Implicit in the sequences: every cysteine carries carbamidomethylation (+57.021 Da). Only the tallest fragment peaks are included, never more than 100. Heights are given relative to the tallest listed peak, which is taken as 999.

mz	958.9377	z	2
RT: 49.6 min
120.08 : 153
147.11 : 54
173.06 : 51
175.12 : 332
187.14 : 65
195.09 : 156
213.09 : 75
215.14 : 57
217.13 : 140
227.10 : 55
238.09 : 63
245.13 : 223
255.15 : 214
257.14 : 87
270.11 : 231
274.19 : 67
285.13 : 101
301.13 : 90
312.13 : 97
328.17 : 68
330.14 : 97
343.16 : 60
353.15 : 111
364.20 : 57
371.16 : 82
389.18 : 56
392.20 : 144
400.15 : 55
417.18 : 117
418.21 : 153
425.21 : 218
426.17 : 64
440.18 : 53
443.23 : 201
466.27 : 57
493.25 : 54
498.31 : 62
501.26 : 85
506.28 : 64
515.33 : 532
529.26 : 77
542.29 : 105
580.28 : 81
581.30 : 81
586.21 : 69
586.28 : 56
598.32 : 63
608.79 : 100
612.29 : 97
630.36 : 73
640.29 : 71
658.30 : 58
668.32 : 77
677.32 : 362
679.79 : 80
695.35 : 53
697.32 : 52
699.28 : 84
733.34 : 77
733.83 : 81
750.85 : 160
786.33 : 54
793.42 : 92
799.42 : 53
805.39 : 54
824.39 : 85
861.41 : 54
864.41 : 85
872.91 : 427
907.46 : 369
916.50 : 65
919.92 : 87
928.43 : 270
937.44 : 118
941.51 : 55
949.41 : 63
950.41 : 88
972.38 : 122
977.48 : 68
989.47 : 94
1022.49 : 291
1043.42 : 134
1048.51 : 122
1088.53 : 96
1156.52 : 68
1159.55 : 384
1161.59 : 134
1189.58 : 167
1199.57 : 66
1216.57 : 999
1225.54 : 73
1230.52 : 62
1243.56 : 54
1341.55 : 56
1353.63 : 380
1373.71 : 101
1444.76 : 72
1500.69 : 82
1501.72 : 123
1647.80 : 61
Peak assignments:
y1: 175.12
y2: 274.19
y4: 515.33
y5: 630.36
y6: 793.42
y7: 907.46
y8: 1022.49
y9: 1159.55
y9++: 580.28
y10: 1216.57
y10++: 608.79
y11: 1353.63
y11++: 677.32
y12: 1500.69
y12++: 750.85
y13++: 824.39
y14++: 872.91
b1: 173.06
b2: 270.11
b3: 417.18
y4-NH3: 498.31
a3: 389.18
int HG: 195.09
int PF-CO: 217.13
int PF: 245.13
int FH-CO: 257.14
int FH: 285.13
int PFF: 392.20
int PFFH: 529.26
immonium F: 120.08
Sequence: (carb)-EPFFHGHDNYDQLVR (confidence 99%)
Modifications: carbamylation on the N-terminus
Calculated monoisotopic mass: 1915.8602 Da
Bonds covered: 13 of 14
Source protein: Casein kinase II subunit alpha (CSNK2A1, P68400)
Position in protein: 230-244

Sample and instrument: The sample under study is from Homo sapiens. The sample: clinical group: histologically normal; time: adult; material: monocytes; extract: basic reversed-phase peptide fractionation; method: basic reversed-phase fractionation, LTQ Orbitrap Elite; fraction: 06. Proteins were proteolysed with trypsin. Peptides were fragmented with HCD.